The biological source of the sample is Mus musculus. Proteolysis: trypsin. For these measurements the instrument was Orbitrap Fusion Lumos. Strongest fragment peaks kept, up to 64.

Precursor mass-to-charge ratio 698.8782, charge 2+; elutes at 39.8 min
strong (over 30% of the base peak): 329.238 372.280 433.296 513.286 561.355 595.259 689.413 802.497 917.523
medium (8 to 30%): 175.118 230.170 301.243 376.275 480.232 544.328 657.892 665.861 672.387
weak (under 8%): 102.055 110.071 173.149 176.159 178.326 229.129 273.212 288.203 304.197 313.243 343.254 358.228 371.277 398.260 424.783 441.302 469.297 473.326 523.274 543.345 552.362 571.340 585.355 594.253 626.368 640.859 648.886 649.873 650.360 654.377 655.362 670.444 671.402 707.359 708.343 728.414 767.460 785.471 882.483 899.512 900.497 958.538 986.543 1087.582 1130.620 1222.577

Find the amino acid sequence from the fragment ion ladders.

Given a precursor m/z of 698.8782 and a charge of 2+, the neutral mass equals 1395.742 Da.

The y series is read from the C-terminus and starts from water plus a proton (19.018):
y1 376.275: +357.257 = K(+229.16)
y2 433.296: +57.021 = G
y3 561.355: +128.059 = Q
y4 689.413: +128.058 = Q
y5 802.497: +113.084 = L/I
y6 917.523: +115.026 = D
Final y -> MH+: 479.23 = possibly C(+45.99) + T, after taking off the terminal +229.16

We read the b series from the N-terminus, starting from a proton (1.007):
b1 329.238: +328.231 = V with the terminal +229.16
b2 480.232: +150.994 = C(+47.98)
b3 595.259: +115.027 = D
b4 708.343: +113.084 = L/I

The peptide assignment is [TMT6plex]-VC[Trioxidation]DLQQGK[TMT6plex], for which the calculated mass is 1395.743 Da. The mass differences alone cannot distinguish L from I.

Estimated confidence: good
Fragment annotation: b_3 at 595.259 | y_5 at 802.497 | y_2 at 433.296 | y_3 at 561.355 | y_4 at 689.413 | b_1 at 329.238 | y_6 at 917.523 | whole tag at 230.170 | y_4-NH3 at 672.387 | y_1 at 376.275 | a_1 at 301.243 | y_3-NH3 at 544.328 | b_2 at 480.232 | y_6-NH3 at 900.497 | b_4 at 708.343 | y_5-NH3 at 785.471 | y_4-H2O at 671.402 | y_3-H2O at 543.345 | y_6-H2O at 899.512